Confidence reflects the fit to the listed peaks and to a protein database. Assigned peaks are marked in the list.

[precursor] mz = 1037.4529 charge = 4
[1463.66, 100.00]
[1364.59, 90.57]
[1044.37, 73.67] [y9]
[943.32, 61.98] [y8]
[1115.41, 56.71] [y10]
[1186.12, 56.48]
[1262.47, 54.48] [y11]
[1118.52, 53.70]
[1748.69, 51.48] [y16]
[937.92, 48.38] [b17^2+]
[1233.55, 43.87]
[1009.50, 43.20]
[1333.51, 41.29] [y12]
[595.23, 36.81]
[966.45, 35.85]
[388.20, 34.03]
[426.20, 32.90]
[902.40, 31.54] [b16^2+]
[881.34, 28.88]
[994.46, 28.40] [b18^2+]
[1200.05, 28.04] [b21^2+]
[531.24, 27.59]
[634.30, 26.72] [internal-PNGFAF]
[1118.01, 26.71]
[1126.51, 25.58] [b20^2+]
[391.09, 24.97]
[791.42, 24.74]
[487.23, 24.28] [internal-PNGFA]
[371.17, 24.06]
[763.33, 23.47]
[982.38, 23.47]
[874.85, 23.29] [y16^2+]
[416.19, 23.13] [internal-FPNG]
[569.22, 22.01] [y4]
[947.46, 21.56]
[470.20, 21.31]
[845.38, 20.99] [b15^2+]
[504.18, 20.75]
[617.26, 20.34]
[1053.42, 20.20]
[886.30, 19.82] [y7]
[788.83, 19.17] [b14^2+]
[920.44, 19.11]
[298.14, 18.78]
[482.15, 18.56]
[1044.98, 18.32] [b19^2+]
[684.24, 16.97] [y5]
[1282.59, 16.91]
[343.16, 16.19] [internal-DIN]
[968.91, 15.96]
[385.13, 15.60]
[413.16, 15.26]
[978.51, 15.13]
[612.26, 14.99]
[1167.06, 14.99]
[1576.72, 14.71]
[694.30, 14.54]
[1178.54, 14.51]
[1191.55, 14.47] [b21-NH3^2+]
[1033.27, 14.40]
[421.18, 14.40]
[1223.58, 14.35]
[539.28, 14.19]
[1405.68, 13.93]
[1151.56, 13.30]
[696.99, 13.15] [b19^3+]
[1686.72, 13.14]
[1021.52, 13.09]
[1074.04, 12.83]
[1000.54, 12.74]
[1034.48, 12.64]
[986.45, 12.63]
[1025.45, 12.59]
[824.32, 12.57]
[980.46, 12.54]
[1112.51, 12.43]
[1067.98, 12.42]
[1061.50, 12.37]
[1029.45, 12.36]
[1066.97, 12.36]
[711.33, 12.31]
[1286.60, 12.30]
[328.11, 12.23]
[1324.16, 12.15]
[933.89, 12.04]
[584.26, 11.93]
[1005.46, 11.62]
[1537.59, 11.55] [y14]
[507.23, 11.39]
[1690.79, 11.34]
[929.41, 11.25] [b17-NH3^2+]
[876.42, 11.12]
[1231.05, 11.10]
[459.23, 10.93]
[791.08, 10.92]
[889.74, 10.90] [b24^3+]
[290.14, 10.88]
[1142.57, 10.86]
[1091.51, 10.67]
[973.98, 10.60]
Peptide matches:
- DGIC(cam)KQTFTGHESDINAITYFPNGFAFATGSDDATC(cys)R	highly likely, 85%
Monoisotopic mass: 4145.7830 Da; Explained intensity: 35%; Bonds covered: 18 of 36; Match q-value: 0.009; Precursor neutral mass: 4145.782 Da

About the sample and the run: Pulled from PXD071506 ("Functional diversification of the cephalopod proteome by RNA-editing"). Species in the dataset: Homo sapiens and Doryteuthis pealeii. Peptides were generated by digestion with trypsin. How were the spectra acquired? On Orbitrap Exploris 480, using HCD.